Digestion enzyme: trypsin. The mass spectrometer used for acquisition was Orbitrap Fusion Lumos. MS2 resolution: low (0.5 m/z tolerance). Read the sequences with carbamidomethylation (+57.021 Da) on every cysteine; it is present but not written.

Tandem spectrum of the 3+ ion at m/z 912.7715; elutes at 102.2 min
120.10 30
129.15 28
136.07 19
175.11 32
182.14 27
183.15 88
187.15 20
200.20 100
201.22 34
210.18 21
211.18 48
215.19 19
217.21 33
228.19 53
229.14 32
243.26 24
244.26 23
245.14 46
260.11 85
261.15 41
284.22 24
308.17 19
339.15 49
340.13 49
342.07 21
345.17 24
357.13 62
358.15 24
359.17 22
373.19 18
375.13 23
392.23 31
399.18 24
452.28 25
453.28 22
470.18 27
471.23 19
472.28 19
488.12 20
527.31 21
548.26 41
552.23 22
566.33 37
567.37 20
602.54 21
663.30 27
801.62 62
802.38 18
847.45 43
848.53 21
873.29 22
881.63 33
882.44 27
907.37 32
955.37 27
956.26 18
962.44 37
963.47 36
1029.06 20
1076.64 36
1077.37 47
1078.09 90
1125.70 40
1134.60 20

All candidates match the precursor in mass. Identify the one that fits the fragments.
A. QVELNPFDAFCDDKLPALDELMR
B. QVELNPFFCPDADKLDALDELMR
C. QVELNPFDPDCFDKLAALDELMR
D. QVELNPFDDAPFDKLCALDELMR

B.

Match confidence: 99%
Labelled peaks:
120.10  imm. F
175.11  y1
200.20  a2
210.18  y3++ or b2-H2O
228.19  b2
339.15  b3-H2O
357.13  b3
452.28  b4-H2O
470.18  b4
548.26  y4
602.54  y10++
663.30  y5
801.62  y14++
847.45  y7
848.53  y7 isotope
881.63  y15++
955.37  y16++
962.44  y8
1077.37  y18++